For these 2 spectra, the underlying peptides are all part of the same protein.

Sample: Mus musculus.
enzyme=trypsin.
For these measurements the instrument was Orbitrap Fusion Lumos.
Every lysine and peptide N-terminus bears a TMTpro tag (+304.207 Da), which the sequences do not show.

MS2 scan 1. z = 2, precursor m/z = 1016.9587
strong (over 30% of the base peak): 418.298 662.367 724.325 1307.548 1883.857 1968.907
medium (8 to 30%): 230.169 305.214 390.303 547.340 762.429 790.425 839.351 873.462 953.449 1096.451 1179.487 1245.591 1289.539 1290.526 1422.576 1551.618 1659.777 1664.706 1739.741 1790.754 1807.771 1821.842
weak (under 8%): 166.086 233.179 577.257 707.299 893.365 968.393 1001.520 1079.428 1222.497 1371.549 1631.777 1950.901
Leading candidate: LEDQM(+15.99)QEDREEGSF
Conf.: very strong
Lower-ranked matches: none
Assigned peaks:
mz,ion
166.086,y1
724.325,y6
839.351,y7
968.393,y8
1096.451,y9
1371.549,y11
418.298,b1
547.340,b2
662.367,b3
790.425,b4
707.299,y6-NH3
1079.428,y9-NH3
1179.487,y10-CH4SO
1307.548,y11-CH4SO
1422.576,y12-CH4SO
1551.618,y13-CH4SO
873.462,b5-CH4SO
1001.520,b6-CH4SO
1245.591,b8-CH4SO
1659.777,b11-CH4SO
390.303,a1
762.429,a4
305.214,intact tag

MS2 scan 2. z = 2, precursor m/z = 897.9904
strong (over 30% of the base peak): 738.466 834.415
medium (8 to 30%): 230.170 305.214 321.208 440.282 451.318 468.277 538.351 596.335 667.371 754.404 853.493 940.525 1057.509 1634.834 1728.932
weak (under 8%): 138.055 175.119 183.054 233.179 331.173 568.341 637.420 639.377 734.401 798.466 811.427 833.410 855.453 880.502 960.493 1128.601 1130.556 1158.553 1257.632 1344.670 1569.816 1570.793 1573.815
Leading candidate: YQASTSN(+0.98)TVSK
Conf.: very strong
Lower-ranked matches: none
Assigned peaks:
mz,ion
451.318,y1
538.351,y2
637.420,y3
738.466,y4
853.493,y5
940.525,y6
1128.601,y8
468.277,b1
596.335,b2
667.371,b3
754.404,b4
855.453,b5
1057.509,b7
1158.553,b8
1257.632,b9
440.282,a1
568.341,a2
639.377,a3
1130.556,a8
305.214,intact tag

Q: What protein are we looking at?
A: Caveolae-associated protein 2 (Cavin2, Q63918).

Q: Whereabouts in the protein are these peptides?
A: YQASTSNTVSK (103-113), LEDQMQEDREEGSF (315-328).

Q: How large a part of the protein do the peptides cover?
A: 25 of its 418 residues (6%).